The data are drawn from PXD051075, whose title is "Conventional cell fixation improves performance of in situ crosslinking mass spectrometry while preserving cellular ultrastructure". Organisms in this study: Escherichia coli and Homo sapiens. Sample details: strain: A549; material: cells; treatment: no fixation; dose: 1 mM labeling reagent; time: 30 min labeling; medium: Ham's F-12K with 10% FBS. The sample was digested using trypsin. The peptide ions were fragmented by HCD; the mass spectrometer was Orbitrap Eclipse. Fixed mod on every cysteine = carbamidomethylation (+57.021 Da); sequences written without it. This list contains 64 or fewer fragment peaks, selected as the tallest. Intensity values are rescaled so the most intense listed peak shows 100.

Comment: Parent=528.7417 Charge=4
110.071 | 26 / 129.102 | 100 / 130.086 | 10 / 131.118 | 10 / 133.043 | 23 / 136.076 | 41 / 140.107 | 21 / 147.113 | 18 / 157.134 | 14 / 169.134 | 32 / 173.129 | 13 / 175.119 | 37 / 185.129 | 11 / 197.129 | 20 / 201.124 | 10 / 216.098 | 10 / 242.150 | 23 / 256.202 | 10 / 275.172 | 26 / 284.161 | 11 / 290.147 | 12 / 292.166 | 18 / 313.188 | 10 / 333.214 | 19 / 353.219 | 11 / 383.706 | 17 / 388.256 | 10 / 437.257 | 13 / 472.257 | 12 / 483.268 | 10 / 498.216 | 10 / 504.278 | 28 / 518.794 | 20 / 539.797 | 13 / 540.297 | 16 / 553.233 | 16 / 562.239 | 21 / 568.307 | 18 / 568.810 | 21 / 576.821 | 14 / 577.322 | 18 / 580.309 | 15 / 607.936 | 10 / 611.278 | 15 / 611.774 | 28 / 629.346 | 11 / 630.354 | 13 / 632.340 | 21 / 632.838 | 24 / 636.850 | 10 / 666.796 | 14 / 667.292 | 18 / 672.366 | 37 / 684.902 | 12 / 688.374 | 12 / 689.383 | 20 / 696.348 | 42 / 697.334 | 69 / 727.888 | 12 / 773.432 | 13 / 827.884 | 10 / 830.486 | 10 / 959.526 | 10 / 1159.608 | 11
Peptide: YKPVCNQVECHPYFN[+0.9840]R
Estimated confidence: fair
Close rivals: none found
Matched peaks:
110.071 | 26 Imm-H / 129.102 | 100 ? / 130.086 | 10 ? / 131.118 | 10 ? / 133.043 | 23 Imm-C(cam) / 136.076 | 41 Imm-Y / 140.107 | 21 ? / 147.113 | 18 ? / 157.134 | 14 ? / 169.134 | 32 ? / 173.129 | 13 ? / 175.119 | 37 y1 / 185.129 | 11 ? / 197.129 | 20 ? / 201.124 | 10 ? / 216.098 | 10 ? / 242.150 | 23 ? / 256.202 | 10 ? / 275.172 | 26 ? / 284.161 | 11 ? / 290.147 | 12 y2 / 292.166 | 18 b2 / 313.188 | 10 ? / 333.214 | 19 ? / 353.219 | 11 ? / 383.706 | 17 ? / 388.256 | 10 ? / 437.257 | 13 ? / 472.257 | 12 ? / 483.268 | 10 ? / 498.216 | 10 ? / 504.278 | 28 ? / 518.794 | 20 ? / 539.797 | 13 ? / 540.297 | 16 ? / 553.233 | 16 y8-H2O++ / 562.239 | 21 y8++ / 568.307 | 18 ? / 568.810 | 21 ? / 576.821 | 14 ? / 577.322 | 18 ? / 580.309 | 15 ? / 607.936 | 10 ? / 611.278 | 15 ? / 611.774 | 28 y9++ / 629.346 | 11 ? / 630.354 | 13 ? / 632.340 | 21 ? / 632.838 | 24 ? / 636.850 | 10 ? / 666.796 | 14 y10-H2O++ / 667.292 | 18 y10-NH3++ / 672.366 | 37 ? / 684.902 | 12 ? / 688.374 | 12 ? / 689.383 | 20 ? / 696.348 | 42 ? / 697.334 | 69 y5 / 727.888 | 12 ? / 773.432 | 13 ? / 827.884 | 10 ? / 830.486 | 10 ? / 959.526 | 10 ? / 1159.608 | 11 ?